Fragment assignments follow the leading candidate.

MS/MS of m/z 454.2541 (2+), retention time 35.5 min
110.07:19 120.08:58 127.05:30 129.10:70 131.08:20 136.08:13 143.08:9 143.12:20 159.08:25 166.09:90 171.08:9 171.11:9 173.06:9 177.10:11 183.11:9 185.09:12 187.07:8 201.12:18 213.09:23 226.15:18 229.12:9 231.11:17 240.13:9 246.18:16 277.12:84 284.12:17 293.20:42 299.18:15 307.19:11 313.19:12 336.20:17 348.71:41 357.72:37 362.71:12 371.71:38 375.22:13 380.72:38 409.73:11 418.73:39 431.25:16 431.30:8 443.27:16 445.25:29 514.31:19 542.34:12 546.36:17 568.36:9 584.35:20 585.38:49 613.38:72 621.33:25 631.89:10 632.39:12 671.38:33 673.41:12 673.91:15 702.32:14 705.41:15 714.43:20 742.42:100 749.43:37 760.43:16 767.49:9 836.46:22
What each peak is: 166.09 [y1 +F] | 621.33 [y5] | 749.43 [y6 +K] | 375.22 [y6 2+] | 836.46 [y7 +S] | 418.73 [y7 2+] | 159.08 [b2 +AS] | 443.27 [b4 +KR] | 514.31 [b5 +A] | 613.38 [b6 +V] | 307.19 [b6 2+] | 742.42 [b7 +E] | 371.71 [b7 2+] | 277.12 [y2-H2O] | 409.73 [y7-H2O 2+] | 362.71 [b7-H2O 2+] | 131.08 [a2] | 585.38 [a6] | 714.43 [a7] | 445.25 [parent-H2O 2+] | 143.12 [int. AV-CO] | 171.11 [int. AV] | 201.12 [int. VE-CO] | 229.12 [int. VE] | 120.08 [immonium F]
Candidates, best first:
1. ASKRAVEF 99%
Calculated mass: 906.4923 Da
Mass error: +1.5 ppm
Intensity explained: 54%
Bond coverage: 7 of 7
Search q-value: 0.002
Protein match: Ras-related protein Rab-5C (RAB5C, P51148)
Residues: 139-146
Species: Homo sapiens

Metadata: Taxon: Homo sapiens. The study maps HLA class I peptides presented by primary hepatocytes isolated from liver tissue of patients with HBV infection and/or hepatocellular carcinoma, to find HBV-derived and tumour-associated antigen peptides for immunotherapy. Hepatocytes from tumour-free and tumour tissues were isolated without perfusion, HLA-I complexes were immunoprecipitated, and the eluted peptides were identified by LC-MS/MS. The sample: extract: HLA-I bound peptides (immunoprecipitation). No protease was used to prepare these peptides. Acquisition: HCD on Orbitrap Fusion Lumos.